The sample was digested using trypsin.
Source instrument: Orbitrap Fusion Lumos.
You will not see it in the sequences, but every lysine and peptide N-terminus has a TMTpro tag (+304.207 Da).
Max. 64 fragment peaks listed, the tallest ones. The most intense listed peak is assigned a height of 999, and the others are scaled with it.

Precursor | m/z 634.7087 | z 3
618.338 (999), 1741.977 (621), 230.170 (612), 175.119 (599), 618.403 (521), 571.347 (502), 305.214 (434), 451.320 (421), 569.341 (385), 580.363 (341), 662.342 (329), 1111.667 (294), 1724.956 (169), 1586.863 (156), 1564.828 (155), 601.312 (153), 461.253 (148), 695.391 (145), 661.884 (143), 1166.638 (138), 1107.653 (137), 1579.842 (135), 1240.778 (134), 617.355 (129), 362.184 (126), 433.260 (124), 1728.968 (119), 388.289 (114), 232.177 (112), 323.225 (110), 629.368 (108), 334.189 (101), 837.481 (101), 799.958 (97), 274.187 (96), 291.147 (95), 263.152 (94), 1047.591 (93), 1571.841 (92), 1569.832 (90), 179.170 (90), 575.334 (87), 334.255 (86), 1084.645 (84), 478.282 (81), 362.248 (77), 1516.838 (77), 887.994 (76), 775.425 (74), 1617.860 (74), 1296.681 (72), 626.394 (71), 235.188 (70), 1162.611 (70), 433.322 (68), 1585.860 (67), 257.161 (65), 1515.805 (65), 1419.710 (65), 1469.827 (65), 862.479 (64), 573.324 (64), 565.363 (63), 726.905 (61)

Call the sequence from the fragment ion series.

The neutral mass of the precursor (m/z 634.7087, 3+) is 1901.104 Da.

y ladder (C-terminus first), start = water + proton (19.018):
y1 451.320: +432.302 = K(+304.21)
y2 580.363: +129.043 = E
y3 695.391: +115.028 = D
y5 1240.778: +545.387 = perhaps K(+304.21) + L/I (order unknown)
Going from the last y ion to the whole peptide (MH+): 661.33 = a gap, left open

b series, reading in from the N-terminus, initial value a proton (1.007):
b? 662.342: +661.335 = a gap, left open
b? 775.425: +113.083 = L/I

Joining the ladders at b 775.425 and y 695.391: 432.30 = K(+304.21)

Partial sequence: {661.335}LKDEK. Any L could be I.

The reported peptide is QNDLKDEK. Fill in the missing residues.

661.335 Da is [+304.2071]-QND, whose residues add up to 661.336.
Its calculated mass is 1901.104 Da, and the precursor gives 1901.104.

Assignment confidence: very strong
Interpreted peaks: {"305.214": "cleaved tag", "451.320": "y(1)", "580.363": "y(2)", "662.342": "b(3)", "695.391": "y(3)", "661.884": "b(6)(2+)", "1240.778": "y(5)", "775.425": "b(4)"}